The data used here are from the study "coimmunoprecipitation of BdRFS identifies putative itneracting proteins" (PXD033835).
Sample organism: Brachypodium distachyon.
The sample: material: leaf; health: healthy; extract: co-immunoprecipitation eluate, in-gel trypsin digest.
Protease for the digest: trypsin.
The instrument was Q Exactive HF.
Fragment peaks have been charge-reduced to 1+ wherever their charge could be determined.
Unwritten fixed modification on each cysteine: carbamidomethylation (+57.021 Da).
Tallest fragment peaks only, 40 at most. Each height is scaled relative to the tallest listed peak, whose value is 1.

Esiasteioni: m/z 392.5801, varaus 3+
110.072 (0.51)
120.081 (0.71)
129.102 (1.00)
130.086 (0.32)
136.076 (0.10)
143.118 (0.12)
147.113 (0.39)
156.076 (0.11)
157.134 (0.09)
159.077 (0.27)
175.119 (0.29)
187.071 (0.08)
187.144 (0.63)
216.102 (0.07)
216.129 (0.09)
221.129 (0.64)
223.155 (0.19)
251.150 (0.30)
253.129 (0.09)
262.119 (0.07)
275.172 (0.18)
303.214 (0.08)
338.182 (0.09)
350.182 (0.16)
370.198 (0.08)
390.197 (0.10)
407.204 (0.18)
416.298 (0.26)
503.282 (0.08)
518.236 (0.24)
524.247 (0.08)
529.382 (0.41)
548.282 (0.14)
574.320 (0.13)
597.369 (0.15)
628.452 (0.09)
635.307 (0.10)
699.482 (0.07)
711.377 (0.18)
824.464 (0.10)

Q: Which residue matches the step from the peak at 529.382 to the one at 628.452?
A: The gap is 99.070, which matches valine (V), residue mass 99.068.

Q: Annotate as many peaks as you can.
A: y1 at 175.12, y2 at 303.21, y3 at 416.30, y4 at 529.38, y5 at 628.45, y6 at 699.48, b5 at 548.28, Imm-F at 120.08

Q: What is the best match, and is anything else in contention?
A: SKFNAVILKR
Posterior probability: 99%

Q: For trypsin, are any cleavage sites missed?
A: Cleavage was missed after K2 and K9, for a total of 2.